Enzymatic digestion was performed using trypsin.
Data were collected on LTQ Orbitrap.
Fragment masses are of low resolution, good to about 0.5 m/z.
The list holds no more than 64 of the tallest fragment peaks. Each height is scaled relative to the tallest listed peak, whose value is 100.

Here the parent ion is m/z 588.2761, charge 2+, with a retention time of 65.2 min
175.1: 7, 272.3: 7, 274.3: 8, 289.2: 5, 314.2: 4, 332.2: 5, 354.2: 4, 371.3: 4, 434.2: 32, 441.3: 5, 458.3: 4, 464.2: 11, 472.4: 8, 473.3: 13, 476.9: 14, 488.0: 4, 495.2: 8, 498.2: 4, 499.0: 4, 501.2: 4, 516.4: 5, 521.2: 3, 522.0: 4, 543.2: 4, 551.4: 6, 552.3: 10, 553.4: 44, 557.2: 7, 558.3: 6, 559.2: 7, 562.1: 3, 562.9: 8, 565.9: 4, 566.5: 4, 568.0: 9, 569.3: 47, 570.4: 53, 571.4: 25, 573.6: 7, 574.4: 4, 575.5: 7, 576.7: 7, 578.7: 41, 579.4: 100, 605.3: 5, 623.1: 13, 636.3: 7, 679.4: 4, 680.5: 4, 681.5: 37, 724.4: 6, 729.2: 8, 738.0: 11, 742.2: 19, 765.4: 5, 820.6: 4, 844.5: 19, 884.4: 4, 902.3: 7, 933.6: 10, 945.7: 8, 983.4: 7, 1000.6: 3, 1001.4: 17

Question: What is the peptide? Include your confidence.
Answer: DDTYQLC(cam)VR(+6)
Confidence in the match: firm, 98%
Close rivals: none found

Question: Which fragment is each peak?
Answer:
579.4 p-H2O++
553.4 y4
681.5 y5
844.5 y6
473.3 y7++
623.1 b5
495.2 b4
945.7 y7
332.2 b3
605.3 b5-H2O
314.2 b3-H2O

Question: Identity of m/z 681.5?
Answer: The identity of the m/z 681.5 peak is y5: the last 5 residues (QLCVR), charge 1+.

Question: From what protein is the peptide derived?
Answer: 26S proteasome regulatory subunit RPN3 (RPN3, P40016), residues 374 to 382.

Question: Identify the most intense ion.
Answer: m/z 579.4: p-H2O++, the whole peptide after loss of water.

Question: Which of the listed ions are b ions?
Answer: b3, b4 and b5.